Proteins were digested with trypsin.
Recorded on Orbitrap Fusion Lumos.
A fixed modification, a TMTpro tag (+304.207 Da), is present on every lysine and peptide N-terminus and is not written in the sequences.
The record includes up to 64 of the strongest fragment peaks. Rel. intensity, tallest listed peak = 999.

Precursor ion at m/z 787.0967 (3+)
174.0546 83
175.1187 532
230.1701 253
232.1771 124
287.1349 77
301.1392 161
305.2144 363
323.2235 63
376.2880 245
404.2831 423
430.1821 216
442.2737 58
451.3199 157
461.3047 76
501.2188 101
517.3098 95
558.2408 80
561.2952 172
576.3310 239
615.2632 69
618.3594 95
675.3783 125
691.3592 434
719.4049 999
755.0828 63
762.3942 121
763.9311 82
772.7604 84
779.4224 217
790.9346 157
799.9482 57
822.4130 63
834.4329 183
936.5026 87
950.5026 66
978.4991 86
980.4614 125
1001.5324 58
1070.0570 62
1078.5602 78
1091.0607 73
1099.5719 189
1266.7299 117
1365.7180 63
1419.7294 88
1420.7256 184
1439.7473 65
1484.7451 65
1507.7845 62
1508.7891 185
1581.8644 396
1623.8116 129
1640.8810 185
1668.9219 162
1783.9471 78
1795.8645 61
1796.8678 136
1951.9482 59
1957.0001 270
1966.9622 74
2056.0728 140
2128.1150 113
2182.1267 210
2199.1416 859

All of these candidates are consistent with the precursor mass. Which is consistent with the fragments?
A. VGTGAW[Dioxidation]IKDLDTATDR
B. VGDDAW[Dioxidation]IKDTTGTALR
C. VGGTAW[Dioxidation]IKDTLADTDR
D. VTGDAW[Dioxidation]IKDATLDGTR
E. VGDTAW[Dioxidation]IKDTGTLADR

VGDDAW[Dioxidation]IKDTTGTALR, labeled B.

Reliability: 90%
Interpreted peaks: 175.1187 = y_1 | 305.2144 = cleaved tag | 376.2880 = a_1 | 404.2831 = b_1 | 442.2737 = y_4-H2O | 461.3047 = b_2 | 517.3098 = y_5 | 576.3310 = b_3 | 618.3594 = y_6 | 691.3592 = b_4 | 719.4049 = y_7 | 762.3942 = b_5 | 790.9346 = y_11-NH3^2 | 834.4329 = y_8 | 950.5026 = b_12^2 | 978.4991 = y_15^2 | 980.4614 = b_6 | 1266.7299 = y_9 | 1640.8810 = b_9 | 1668.9219 = y_12 | 1783.9471 = y_13